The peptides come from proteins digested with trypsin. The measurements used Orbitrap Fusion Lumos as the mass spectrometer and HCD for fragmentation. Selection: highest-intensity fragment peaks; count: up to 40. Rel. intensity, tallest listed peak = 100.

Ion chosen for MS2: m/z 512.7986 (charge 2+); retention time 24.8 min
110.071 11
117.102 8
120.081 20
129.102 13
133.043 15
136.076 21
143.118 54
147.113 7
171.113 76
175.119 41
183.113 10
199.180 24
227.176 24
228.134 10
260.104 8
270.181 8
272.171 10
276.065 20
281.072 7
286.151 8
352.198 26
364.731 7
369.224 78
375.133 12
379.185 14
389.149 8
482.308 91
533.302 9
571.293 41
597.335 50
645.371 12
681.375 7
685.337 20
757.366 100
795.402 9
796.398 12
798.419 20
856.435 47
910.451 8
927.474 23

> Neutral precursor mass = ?
1023.583 Da, where the mass equals 2 times (m/z − 1.00728).

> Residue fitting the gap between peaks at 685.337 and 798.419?
Observed 113.082, residue mass 113.084, matched to leucine or isoleucine (L/I).

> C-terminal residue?
Residue: arginine (R).

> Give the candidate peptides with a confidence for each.
LLLNPGNQR (confidence 0.99)

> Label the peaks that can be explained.
m/z 175.119: y1+
m/z 571.293: y5+
m/z 286.151: y5++
m/z 685.337: y6+
m/z 798.419: y7+
m/z 227.176: b2+
m/z 199.180: a2+

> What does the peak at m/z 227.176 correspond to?
The identity of the m/z 227.176 peak is b2+: the first 2 residues (LL), charge 1+.

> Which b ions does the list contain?
b2.

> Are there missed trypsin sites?
Missed sites: 0.